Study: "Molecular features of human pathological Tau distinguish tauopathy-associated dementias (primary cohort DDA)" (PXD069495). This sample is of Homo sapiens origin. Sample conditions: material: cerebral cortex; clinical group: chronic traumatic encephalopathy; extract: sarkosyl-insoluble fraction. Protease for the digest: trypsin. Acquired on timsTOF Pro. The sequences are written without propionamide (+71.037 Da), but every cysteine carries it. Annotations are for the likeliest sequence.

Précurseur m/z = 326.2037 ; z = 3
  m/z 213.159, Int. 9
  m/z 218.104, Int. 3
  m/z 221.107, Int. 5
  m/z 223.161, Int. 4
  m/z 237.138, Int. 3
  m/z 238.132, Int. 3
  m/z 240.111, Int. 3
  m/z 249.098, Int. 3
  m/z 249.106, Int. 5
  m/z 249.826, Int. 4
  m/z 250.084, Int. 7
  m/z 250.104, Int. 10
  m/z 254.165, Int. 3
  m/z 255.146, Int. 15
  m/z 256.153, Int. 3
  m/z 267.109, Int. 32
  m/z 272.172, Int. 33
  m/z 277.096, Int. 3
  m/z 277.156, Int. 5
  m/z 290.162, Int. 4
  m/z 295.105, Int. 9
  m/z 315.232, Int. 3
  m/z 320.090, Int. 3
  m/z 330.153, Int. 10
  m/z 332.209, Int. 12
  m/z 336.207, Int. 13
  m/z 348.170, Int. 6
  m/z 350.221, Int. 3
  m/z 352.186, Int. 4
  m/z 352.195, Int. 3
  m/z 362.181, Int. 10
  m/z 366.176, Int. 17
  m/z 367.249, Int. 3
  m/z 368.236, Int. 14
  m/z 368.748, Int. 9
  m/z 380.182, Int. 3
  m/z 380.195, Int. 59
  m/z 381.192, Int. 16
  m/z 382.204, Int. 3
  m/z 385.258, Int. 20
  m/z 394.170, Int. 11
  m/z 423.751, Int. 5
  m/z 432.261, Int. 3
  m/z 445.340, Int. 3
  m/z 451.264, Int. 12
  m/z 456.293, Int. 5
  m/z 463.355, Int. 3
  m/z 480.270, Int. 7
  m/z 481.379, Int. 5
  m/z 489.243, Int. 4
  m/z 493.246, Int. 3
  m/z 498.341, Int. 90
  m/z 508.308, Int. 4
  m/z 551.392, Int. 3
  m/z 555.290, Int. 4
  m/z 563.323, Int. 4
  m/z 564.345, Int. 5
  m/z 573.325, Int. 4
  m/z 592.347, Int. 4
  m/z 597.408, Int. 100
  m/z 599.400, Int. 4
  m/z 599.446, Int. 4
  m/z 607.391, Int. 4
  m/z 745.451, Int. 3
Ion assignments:
internal VI: 213.159
internal EH-H2O: 249.098
y2-NH3: 255.146
internal EH: 267.109
y2: 272.172
internal EHV-H2O: 348.170
internal HVI: 350.221
a3: 352.195
b3-H2O: 362.181
internal EHV: 366.176
y3-H2O: 367.249
y3-NH3: 368.236
b3: 380.195
y3: 385.258
y7-NH3 2+: 423.751
y7 2+: 432.261
y4: 498.341
b5: 592.347
y5: 597.408
Interpretation: IEHVIIPR
Conf.: near certain
Elemental formula: C45H77N13O11 | Monoisotopic mass: 975.5866 Da | Intensity explained: 64% | Backbone bonds with an ion: 5 of 7 | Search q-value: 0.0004 | Protein match: V-type proton ATPase subunit D (ATP6V1D, Q9Y5K8) | Location: 172-179 | Organism: Homo sapiens | Termini: one end was not made by the enzyme